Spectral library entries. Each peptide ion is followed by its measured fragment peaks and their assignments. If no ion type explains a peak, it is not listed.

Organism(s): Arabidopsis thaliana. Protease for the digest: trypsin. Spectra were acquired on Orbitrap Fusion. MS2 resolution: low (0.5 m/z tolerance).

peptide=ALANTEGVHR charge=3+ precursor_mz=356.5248
| 157.08 | 79 | "y1-H2O or a2";
| 175.11 | 46 | "y1";
| 185.17 | 20 | "b2";
| 294.17 | 12 | "y2-H2O";
| 295.14 | 14 | "y2-NH3 or y8³⁺";
| 312.25 | 28 | "y2";
| 411.19 | 14 | "y3";
| 451.25 | 9 | "y4-NH3";
| 468.29 | 100 | "y4";
| 469.28 | 16 | "y4 13C";
| 597.33 | 52 | "y5";
| 598.37 | 9 | "y5 13C";
| 698.35 | 43 | "y6";
| 812.43 | 7 | "y7"
How sure: near certain

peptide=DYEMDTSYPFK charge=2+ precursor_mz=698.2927
| 129.08 | 8 | "y1-H2O";
| 136.04 | 11 | "imm(Y)";
| 147.16 | 10 | "y1";
| 251.03 | 100 | "a2";
| 261.15 | 7 | "b2-H2O";
| 279.12 | 34 | "b2";
| 294.18 | 13 | "y2";
| 373.26 | 7 | "y3-H2O";
| 391.21 | 78 | "y3";
| 392.25 | 14 | "y3 13C";
| 408.13 | 18 | "b3";
| 554.32 | 16 | "y4";
| 626.25 | 4 | "a5";
| 641.32 | 9 | "y5";
| 689.47 | 7 | "p-H2O²⁺";
| 742.47 | 21 | "y6";
| 743.46 | 10 | "y6 13C";
| 857.39 | 34 | "y7";
| 858.41 | 7 | "y7 13C";
| 988.46 | 32 | "y8";
| 989.43 | 16 | "y8 13C";
| 1099.52 | 8 | "y9-H2O";
| 1117.48 | 26 | "y9";
| 1118.53 | 15 | "y9 13C"
How sure: near certain

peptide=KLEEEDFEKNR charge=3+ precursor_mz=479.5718
| 175.08 | 59 | "y1";
| 289.16 | 19 | "y2";
| 347.31 | 50 | "y5²⁺";
| 417.32 | 100 | "y3";
| 473.66 | 17 | "p-H2O³⁺";
| 546.35 | 70 | "y4";
| 598.36 | 30 | "y9²⁺";
| 611.33 | 52 | "b5-H2O";
| 629.37 | 18 | "b5";
| 654.98 | 56 | "y10²⁺";
| 693.41 | 73 | "y5";
| 694.49 | 17 | "y5 13C";
| 744.40 | 19 | "b6";
| 808.43 | 77 | "y6";
| 937.37 | 38 | "y7";
| 1066.47 | 48 | "y8";
| 1195.49 | 17 | "y9"
How sure: near certain

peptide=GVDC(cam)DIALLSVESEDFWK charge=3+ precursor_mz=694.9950
| 129.03 | 58 | "a2 or y1-H2O";
| 333.06 | 57 | "y2";
| 547.17 | 36 | "b5";
| 572.42 | 45 | "b11²⁺";
| 660.44 | 63 | "b6";
| 677.00 | 100 | "y11²⁺";
| 724.47 | 40 | "y5";
| 731.35 | 57 | "b7";
| 811.43 | 42 | "y6";
| 844.52 | 41 | "b8";
| 940.34 | 91 | "y7";
| 1126.52 | 51 | "y9"
How sure: near certain